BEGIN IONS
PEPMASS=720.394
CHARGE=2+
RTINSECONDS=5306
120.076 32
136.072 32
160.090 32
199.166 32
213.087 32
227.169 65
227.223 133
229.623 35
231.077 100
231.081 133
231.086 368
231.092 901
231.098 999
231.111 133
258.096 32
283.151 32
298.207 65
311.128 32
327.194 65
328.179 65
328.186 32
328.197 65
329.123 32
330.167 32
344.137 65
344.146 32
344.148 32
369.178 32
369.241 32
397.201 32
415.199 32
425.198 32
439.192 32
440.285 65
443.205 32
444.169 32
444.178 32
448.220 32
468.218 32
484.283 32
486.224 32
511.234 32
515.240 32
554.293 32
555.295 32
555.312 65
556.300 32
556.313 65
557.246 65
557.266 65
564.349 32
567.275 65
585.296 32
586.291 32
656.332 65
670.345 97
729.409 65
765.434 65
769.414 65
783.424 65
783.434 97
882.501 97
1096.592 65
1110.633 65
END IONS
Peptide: LLAAADDLVLDVPD 99%
Modified residues: none
Chemical formula: C64H106N14O23
Monoisotopic mass: 1438.7555 Da
Intensity explained: 29%
Cleavages seen: 8 of 13
From protein: MI domain-containing protein (CHLRE_09g415800v5, A0A2K3DG12)
Residues: 540-553
Taxon: Chlamydomonas reinhardtii
Termini: one end was not made by the enzyme
Residues the ladder does not order: L1-A3, L10-D11, P13-D14
Fragment assignments: y2-H2O 213.087, y2 231.098, b3 298.207, int(DLV) 328.186, y3 330.167, int(DDL) 344.146, b5 440.285, b6 555.312, b7 670.345, b8 783.424, b9 882.501

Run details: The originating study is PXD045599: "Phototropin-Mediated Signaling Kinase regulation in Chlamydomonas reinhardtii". Sample from Chlamydomonas reinhardtii. Proteins were digested with trypsin. For these measurements the instrument was TripleTOF 5600.